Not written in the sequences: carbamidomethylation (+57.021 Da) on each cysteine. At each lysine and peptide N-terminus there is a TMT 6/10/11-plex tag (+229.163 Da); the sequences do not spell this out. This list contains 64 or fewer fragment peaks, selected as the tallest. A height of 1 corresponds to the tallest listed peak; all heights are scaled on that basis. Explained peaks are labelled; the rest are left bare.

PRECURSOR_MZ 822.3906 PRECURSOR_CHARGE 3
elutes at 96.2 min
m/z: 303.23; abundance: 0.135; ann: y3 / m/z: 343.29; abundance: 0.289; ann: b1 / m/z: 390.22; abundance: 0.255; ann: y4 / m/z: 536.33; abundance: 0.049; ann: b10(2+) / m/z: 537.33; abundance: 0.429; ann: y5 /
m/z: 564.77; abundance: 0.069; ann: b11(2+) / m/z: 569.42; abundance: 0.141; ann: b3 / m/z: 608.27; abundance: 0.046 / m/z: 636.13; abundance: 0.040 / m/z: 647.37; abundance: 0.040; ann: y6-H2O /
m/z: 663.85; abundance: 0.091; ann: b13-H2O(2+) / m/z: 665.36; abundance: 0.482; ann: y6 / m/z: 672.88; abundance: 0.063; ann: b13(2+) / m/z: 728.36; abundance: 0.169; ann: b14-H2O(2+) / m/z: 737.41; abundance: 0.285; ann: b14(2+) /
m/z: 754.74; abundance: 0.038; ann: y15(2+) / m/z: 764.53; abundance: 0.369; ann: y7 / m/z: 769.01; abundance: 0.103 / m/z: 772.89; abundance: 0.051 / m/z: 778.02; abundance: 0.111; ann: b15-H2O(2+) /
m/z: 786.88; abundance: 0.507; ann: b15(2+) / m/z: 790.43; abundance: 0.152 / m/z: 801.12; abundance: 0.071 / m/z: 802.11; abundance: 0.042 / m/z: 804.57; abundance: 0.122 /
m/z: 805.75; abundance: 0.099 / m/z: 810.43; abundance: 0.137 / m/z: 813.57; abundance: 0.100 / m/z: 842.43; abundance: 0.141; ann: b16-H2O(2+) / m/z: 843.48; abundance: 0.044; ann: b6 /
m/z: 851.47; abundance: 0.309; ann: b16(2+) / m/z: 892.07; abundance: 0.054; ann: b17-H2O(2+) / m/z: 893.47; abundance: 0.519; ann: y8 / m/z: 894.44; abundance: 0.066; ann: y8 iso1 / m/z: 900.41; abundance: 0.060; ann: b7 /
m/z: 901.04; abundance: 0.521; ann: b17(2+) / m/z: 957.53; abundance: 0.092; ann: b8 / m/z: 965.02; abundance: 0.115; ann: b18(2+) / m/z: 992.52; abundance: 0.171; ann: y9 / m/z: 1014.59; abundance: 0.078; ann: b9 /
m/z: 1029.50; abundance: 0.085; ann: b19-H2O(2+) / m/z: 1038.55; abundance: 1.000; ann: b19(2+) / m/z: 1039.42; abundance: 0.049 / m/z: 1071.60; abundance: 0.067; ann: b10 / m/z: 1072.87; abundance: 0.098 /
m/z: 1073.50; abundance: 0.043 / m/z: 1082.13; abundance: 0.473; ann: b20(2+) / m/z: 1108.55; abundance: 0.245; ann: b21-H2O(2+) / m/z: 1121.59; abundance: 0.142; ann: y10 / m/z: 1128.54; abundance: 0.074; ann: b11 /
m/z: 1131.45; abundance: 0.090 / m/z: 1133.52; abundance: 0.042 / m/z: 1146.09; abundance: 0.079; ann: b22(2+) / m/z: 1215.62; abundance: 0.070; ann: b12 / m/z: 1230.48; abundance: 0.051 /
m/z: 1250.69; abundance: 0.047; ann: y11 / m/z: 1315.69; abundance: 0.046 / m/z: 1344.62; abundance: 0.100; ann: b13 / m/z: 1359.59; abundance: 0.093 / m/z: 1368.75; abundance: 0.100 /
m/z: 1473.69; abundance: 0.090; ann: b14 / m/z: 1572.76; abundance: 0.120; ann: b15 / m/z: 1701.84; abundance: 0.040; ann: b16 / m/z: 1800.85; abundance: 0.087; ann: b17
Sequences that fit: {"LPEGCGGGGGGSEEVEVQFSAGR": 0.99}
Modified residues: only the fixed ones
Theoretical neutral mass: 2464.1492 Da
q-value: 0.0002
Protein: Carnosine N-methyltransferase (CARNMT1, Q8N4J0)
Protein positions: 14-36
Precursor neutral mass: 2464.150 Da
Order not shown by the fragments: P2-E3, G4-G6, A21-G22

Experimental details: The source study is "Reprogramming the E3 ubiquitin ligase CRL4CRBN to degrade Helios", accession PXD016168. The sample under study is from Homo sapiens. Sample details: run type: fraction series; strain: Jurkat; material: cells; health: T-cell acute lymphoblastic leukemia cell line; time: 4 hours; tmt channels: vehicle (DMSO) x3, ALV1 1 µM, ALV2 1 µM; fraction: 22. The sample was digested using trypsin. The spectra come from Orbitrap Fusion Lumos, and fragmentation was by CID. Low-resolution MS/MS; allow 0.5 m/z on fragment masses.